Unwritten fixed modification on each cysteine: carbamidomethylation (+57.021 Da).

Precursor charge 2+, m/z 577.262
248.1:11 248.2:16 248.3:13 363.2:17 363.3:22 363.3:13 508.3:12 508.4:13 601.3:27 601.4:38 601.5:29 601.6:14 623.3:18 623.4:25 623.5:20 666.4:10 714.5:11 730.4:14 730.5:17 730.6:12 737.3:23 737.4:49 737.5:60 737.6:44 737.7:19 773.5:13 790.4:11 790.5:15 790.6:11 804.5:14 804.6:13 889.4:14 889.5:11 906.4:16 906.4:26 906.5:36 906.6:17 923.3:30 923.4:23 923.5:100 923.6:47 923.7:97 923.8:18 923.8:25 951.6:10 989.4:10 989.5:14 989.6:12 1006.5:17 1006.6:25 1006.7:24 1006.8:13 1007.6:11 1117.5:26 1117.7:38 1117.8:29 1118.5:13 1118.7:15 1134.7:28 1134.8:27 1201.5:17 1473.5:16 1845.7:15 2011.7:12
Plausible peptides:
1) DDWNDFITK: high
Formula: C52H72N12O18 | Backbone bonds with an ion: 5 of 8 | Observed mass: 1152.509 Da
Marked peaks: 248.2 is y2, 508.4 is y4, 623.4 is y5, 737.5 is y6, 889.4 is b7-17, 906.5 is b7, 923.5 is y7, 989.5 is b8-18

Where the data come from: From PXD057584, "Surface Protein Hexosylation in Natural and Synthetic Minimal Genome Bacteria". Species in the dataset: Mycoplasmoides genitalium G37 and Mycoplasma mycoides subsp. capri str. GM12. Sample details: strain: JCVI-Syn3A; material: membrane-enriched cell fraction; genotype: synthetic minimal genome; medium: SP4 medium with 3 mg/mL maltose; time: stationary phase; extract: trypsin/Lys-C digest, C18 cleanup. The enzyme used for digestion was trypsin. Instrument used: LTQ Orbitrap Velos Pro. Low-resolution MS/MS; allow 0.5 m/z on fragment masses.